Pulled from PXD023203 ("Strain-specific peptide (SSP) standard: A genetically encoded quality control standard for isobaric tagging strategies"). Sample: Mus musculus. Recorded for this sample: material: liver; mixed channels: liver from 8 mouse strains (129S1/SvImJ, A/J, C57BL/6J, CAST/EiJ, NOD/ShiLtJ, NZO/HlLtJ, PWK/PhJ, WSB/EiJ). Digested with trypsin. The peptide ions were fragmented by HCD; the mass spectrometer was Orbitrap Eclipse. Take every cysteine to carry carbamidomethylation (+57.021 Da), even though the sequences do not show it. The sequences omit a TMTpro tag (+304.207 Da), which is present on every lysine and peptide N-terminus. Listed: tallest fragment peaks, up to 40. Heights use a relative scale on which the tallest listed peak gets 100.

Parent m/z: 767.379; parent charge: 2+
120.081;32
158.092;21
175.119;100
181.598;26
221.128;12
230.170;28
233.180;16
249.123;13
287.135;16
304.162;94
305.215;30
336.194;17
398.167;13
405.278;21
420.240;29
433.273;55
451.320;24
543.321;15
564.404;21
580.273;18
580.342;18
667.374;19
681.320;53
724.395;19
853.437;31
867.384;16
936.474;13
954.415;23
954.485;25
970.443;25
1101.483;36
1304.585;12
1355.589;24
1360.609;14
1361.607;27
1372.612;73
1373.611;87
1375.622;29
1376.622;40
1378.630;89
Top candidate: QFSGETFEER [very high, 99%]
Theoretical neutral mass: 1532.7432 Da; Bonds covered: 8 of 9; Protein: Probable imidazolonepropionase (Amdhd1, Q9DBA8); Neutral mass: 1532.743 Da; Order taken from the database: F7-E8
Assignments:
120.08,imm(F)
158.09,y1-NH3
175.12,y1
221.13,internal TF-CO
249.12,internal TF
287.14,y2-NH3
304.16,y2
305.22,tag ion
405.28,a1
433.27,b1
580.27,y4
580.34,b2
667.37,b3
681.32,y5
724.40,b4
853.44,b5
867.38,y7
936.47,b6-H2O
954.42,y8
954.49,b6
1101.48,y9